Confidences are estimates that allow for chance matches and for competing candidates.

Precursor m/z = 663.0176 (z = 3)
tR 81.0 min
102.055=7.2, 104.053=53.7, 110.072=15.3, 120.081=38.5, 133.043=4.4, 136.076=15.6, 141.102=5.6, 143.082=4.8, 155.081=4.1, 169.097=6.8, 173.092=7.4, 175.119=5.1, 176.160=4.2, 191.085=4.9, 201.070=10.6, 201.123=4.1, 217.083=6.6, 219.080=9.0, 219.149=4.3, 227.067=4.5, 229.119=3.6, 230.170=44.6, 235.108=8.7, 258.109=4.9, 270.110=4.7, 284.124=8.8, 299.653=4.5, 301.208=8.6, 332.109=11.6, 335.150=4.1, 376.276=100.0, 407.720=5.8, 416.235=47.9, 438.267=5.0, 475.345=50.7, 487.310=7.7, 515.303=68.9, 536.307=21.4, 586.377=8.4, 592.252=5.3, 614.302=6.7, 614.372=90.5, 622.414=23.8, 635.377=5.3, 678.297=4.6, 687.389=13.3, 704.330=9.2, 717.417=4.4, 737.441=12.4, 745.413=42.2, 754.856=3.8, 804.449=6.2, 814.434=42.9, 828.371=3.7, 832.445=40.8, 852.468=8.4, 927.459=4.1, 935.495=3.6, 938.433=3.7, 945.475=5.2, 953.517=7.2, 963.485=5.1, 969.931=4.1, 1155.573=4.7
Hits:
- (+229.16)-ADVVMSMATDDFVK(+229.16) | 99%
Monoisotopic mass: 1986.0208 Da; Matched intensity: 78%; Backbone bonds with an ion: 13 of 13; Source protein: Hydroxysteroid dehydrogenase-like protein 2 (Hsdl2, Q2TPA8); Location: 437-450; Taxon: Mus musculus; Order not shown by the fragments: none
Matched peaks:
104.053,Imm-M
120.081,Imm-F
155.081,AT-H2O internal
173.092,AT internal
191.085,MS-CO internal
201.070,MS-H2O internal
217.083,TD internal
219.080,MS internal
230.170,intact tag
301.208,b1
332.109,TDD internal
376.276,y1
416.235,b2
475.345,y2
487.310,a3
515.303,b3
586.377,a4
614.372,b4
622.414,y3
717.417,a5
737.441,y4
745.413,b5
804.449,a6
814.434,b6-H2O
832.445,b6
852.468,y5
935.495,a7
945.475,b7-H2O
953.517,y6
963.485,b7

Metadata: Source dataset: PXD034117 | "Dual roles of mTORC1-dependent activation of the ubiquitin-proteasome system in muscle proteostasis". Organism: Mus musculus. Recorded for this sample: material: skeletal muscle. Enzymatic digestion was performed using trypsin. The instrument used was Q Exactive HF.